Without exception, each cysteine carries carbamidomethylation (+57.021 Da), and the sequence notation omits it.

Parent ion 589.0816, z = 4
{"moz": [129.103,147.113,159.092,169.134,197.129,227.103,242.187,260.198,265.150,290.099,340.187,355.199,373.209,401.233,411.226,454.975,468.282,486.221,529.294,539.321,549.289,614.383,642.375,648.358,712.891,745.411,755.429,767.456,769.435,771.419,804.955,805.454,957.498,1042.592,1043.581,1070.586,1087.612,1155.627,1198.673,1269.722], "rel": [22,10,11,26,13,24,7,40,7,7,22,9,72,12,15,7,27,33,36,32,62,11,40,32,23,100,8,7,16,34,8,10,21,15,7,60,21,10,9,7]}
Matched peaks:
147.113 y(1)+ +K
260.198 y(2)+ +L
549.289 y(5)+ +SSD
648.358 y(6)+ +V
745.411 y(7)+ +P
373.209 y(7)++
1155.627 y(11)+
401.233 b(3)+ +RMI
529.294 b(4)+ +Q
265.150 b(4)++
642.375 b(5)+ +I
771.419 b(6)+ +E
957.498 b(7)+ +W
1070.586 b(8)+ +I
1198.673 b(9)+ +K
712.891 b(11)++ +PE
769.435 b(12)++ +L
804.955 b(13)++ +A
129.103 y(1)-H2O+
242.187 y(2)-H2O+
614.383 a(5)+
1042.592 a(8)+
169.134 int PV-CO
197.129 int PV
227.103 int PE
290.099 int SSD
340.187 int PEL
355.199 int KPE
411.226 int PELA
468.282 int IKPE
486.221 int PVSSD
159.092 imm. W
805.454 b(13)++ 13C
Rank 1: RMIQIEWIKPELAPVSSDLK (99%)
Modifications: none | Molecular formula: C107H177N27O30S | Precursor mass error: +4.1 ppm | Share of listed intensity explained: 90% | Bond coverage: 14 of 19 | Stretches of unproven order: R1-I3, P10-E11, S16-D18

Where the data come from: Sample source (organism): Homo sapiens. Proteolysis was carried out with trypsin. Acquired with HCD fragmentation.